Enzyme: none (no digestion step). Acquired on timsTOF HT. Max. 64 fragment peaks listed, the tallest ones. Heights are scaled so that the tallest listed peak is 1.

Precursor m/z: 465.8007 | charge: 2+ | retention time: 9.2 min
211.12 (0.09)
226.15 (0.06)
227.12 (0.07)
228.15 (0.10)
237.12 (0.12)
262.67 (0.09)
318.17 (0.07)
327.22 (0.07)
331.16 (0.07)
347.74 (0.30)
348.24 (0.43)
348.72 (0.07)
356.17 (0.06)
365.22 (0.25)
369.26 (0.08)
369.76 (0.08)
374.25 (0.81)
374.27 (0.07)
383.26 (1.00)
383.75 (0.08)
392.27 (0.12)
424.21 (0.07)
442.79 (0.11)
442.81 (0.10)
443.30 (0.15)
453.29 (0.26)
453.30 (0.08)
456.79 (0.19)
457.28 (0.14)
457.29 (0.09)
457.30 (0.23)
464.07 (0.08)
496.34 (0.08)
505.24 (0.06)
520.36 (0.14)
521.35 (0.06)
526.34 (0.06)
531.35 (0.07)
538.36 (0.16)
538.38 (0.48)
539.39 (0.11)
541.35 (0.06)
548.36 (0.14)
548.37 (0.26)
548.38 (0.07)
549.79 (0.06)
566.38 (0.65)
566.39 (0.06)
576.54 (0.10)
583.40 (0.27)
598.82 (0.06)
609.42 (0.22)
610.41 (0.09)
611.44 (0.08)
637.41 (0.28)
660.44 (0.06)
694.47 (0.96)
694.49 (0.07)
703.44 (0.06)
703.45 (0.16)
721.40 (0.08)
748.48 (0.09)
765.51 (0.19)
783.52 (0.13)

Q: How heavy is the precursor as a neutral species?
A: 929.587 Da = 2 × (m/z − 1.00728).

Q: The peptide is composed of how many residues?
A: The peptide is 8 residues long.

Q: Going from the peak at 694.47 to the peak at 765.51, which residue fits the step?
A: The spacing comes out at 71.04. That corresponds to alanine (A), residue mass 71.04.

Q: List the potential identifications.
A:
#1 ARPKIKAF - 0.99

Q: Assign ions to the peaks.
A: b2-17 = 211.12, b2 = 228.15, y2 = 237.12, b6^2+ = 347.74, y3 = 365.22, b7-18^2+ = 374.25, b7^2+ = 383.26, b4 = 453.29, prec-18^2+ = 456.79, prec-17^2+ = 457.29, a5 = 538.38, b5-18 = 548.37, b5 = 566.38, b6 = 694.47, y6 = 703.45, b7-17 = 748.48, b7 = 765.51

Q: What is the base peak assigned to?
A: m/z 383.26, ion b7^2+, the first 7 residues (ARPKIKA), charge 2+.

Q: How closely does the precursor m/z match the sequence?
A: +6.2 ppm, based on a calculated m/z of 465.7978.

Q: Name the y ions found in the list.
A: y2, y3 and y6.